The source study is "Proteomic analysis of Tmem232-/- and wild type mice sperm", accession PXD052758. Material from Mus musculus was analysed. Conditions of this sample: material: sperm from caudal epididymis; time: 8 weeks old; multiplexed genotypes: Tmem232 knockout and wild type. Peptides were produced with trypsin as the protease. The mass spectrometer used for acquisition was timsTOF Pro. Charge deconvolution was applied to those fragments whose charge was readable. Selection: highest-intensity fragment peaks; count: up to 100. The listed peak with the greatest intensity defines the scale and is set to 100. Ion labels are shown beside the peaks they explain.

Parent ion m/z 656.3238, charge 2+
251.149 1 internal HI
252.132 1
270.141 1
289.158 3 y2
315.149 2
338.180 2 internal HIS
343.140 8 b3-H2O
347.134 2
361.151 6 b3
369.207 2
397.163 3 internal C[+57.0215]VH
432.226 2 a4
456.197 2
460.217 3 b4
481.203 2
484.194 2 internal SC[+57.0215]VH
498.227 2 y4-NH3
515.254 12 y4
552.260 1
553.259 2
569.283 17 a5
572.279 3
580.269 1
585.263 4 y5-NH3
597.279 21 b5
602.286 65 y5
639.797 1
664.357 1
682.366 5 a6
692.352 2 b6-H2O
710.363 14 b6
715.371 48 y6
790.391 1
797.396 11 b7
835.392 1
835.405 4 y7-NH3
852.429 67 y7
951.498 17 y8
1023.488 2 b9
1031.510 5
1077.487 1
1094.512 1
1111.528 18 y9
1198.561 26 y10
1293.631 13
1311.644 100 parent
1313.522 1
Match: LSC[+57.0215]VHISPENR
Estimated confidence: firm
PTMs: carbamidomethylation on C3
Calculated mass: 1310.6401 Da
Bonds covered: 8 of 10
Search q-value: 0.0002
Protein: Sperm acrosome membrane-associated protein 1 (Spaca1, Q9DA48)
Location: 146-156
Neutral mass: 1310.633 Da
Order taken from the database: P8-E9, N10-R11